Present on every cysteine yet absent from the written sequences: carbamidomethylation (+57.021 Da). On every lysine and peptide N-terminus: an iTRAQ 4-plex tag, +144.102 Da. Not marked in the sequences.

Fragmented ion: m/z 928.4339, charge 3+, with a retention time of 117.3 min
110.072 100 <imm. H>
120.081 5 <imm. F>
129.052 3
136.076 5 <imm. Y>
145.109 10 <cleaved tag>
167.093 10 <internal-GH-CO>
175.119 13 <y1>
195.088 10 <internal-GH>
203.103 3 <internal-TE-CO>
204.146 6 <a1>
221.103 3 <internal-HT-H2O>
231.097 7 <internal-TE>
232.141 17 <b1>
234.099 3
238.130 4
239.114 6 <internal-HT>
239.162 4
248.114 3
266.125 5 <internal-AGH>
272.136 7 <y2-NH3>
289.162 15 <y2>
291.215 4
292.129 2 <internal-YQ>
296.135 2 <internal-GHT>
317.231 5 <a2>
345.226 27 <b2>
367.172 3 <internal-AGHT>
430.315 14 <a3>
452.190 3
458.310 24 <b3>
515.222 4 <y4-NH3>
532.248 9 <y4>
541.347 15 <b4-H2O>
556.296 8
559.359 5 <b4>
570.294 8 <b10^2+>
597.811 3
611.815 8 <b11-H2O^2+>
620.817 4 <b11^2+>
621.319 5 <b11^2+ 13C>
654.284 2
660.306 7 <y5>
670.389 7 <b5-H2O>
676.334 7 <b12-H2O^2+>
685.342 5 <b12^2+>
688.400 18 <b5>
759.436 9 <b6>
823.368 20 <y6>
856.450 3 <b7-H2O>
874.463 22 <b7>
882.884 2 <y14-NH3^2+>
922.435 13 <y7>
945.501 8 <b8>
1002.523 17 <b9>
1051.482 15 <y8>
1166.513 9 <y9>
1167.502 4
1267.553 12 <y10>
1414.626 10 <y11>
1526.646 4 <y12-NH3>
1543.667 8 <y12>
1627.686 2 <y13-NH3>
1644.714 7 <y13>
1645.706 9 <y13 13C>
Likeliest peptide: SLLTEADAGHTEFTDEVYQNENR
Estimated confidence: 0.99
Modifications: only the fixed ones; Chemical formula: C115[13C]3H179N32[15N]O45; Monoisotopic mass: 2782.2804 Da; Explained intensity: 93%; Source protein: Myoferlin (Myof, Q69ZN7); Position in protein: 905-927; Taxon: Mus musculus; Measured neutral mass: 2782.280 Da; Order not fixed by the main ion series: N20-E21

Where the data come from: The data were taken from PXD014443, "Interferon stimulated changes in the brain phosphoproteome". The sample was taken from Mus musculus. Sample details: material: primary astrocytes; extract: singly phosphorylated peptides; fraction: 2. Digestion enzyme: trypsin. MS/MS acquired on Q Exactive.